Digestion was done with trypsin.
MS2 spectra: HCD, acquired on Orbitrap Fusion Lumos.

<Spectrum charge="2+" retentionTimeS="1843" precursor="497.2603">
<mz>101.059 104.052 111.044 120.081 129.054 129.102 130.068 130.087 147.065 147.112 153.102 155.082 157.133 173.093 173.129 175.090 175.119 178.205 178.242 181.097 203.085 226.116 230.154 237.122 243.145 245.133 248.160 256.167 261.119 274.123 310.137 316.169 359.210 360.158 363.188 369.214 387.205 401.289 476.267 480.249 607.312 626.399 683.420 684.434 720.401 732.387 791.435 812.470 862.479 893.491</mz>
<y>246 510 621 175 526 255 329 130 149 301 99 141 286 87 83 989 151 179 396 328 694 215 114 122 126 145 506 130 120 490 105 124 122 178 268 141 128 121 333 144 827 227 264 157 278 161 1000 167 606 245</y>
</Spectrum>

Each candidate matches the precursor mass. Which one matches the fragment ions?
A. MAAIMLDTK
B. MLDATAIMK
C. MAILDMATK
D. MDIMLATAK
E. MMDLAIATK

Final answer: A, MAAIMLDTK. Per candidate, the matched b and y ions number 11 for A, 4 for B, 6 for C, 3 for D and 3 for E.

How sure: confident
Assignments:
| m/z | ion |
|---|---|
| 104.052 | imm. M |
| 129.102 | y(1)-H2O |
| 130.087 | y(1)-NH3 |
| 147.112 | y(1) |
| 175.090 | a(2) |
| 203.085 | b(2) |
| 230.154 | y(2)-H2O |
| 245.133 | int(IM) |
| 248.160 | y(2) |
| 256.167 | int(AAI) |
| 274.123 | b(3) |
| 316.169 | int(AIM) |
| 359.210 | a(4) |
| 360.158 | int(MLD) |
| 363.188 | y(3) |
| 387.205 | b(4) |
| 476.267 | y(4) |
| 607.312 | y(5) |
| 720.401 | y(6) |
| 791.435 | y(7) |
| 862.479 | y(8) |